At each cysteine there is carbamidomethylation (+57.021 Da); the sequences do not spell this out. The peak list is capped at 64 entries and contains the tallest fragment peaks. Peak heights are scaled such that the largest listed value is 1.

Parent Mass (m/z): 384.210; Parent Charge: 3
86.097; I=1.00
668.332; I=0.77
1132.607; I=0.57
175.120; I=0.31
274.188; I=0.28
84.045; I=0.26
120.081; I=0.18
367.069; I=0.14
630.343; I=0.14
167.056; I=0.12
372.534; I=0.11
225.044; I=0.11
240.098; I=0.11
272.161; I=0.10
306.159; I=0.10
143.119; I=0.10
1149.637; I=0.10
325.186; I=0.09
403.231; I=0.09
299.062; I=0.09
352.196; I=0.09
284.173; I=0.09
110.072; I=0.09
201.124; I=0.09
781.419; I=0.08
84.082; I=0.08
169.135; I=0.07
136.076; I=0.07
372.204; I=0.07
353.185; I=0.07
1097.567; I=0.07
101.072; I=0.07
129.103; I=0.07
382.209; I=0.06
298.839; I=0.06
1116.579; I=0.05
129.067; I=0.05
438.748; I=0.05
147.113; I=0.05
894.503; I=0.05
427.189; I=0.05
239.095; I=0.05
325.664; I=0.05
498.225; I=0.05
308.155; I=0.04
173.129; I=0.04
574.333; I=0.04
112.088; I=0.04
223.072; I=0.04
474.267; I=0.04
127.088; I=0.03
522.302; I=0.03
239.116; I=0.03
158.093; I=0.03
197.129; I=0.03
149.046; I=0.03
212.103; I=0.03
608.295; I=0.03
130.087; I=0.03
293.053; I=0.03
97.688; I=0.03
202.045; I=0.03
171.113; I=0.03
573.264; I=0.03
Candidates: {"QQIIGLAEVR with an aluminium ion in place of three protons (+23.958 Da); the site is not settled": "90%"}
Observed mass: 1149.608 Da
Assigned peaks: 84.045 [imm(Q-17)]; 86.097 [imm(L/I)]; 101.072 [a(1)]; 112.088 [imm(R-17)]; 143.119 [internal IG-28]; 158.093 [y(1)-17]; 171.113 [internal IG]; 175.120 [y(1)]; 225.044 [internal AE(al)]; 239.116 [b(2)-18]; 240.098 [b(2)-17]; 274.188 [y(2)]; 298.839 [y(8)^3]; 306.159 [y(5)^2]; 325.664 [y(6)-18^2]; 352.196 [b(3)-18]; 353.185 [b(3)-17]; 382.209 [y(7)-18^2]; 427.189 [y(3)]; 438.748 [y(8)-18^2]; 498.225 [y(4)]; 522.302 [b(5)-18]; 668.332 [y(6)]; 781.419 [y(7)]; 894.503 [y(8)]

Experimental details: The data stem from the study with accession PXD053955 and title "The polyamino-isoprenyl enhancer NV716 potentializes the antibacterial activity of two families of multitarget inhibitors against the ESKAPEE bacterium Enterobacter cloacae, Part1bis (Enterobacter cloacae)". Source organism: Enterobacter cloacae. Conditions of this sample: strain: ATCC 23355; material: cell lysate; extract: streptavidin enrichment of click-labelled proteins. Proteins were subjected to digestion with trypsin. Measurements were performed with Q Exactive Plus as the instrument. The peak lists were processed by MaxQuant, which moves fragments of known charge to their 1+ m/z.